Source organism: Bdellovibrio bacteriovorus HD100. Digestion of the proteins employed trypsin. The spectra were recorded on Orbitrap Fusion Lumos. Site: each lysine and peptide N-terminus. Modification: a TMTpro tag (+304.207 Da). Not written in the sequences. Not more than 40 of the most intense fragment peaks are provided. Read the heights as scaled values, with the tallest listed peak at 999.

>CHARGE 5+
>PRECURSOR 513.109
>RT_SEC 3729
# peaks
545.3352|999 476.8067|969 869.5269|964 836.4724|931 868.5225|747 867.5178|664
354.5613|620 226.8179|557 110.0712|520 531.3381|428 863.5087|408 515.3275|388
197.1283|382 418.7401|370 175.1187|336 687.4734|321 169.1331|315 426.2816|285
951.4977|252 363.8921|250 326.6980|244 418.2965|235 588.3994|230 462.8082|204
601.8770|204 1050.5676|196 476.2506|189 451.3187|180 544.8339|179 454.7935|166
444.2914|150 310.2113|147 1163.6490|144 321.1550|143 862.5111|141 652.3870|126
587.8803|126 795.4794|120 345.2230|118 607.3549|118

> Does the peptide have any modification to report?
No modification to report.

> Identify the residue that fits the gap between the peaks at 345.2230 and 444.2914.
The peaks are 99.0684 apart, matching valine (V) with residue mass 99.0684.

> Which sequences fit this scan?
KNTHLPVIVDPSHAVGIR
Match confidence: 0.99

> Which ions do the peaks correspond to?
175.1187	y1
345.2230	y3
444.2914	y4
515.3275	y5
652.3870	y6
326.6980	y6++
836.4724	y8
418.7401	y8++
951.4977	y9
476.2506	y9++
1050.5676	y10
1163.6490	y11
426.2816	b2++
476.8067	b3++
545.3352	b4++
363.8921	b4+++
601.8770	b5++
169.1331	internal PV-CO
197.1283	internal PV
310.2113	internal LPV
110.0712	immonium H

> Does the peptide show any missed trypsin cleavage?
Cleavage did not occur after K1; the total is 1.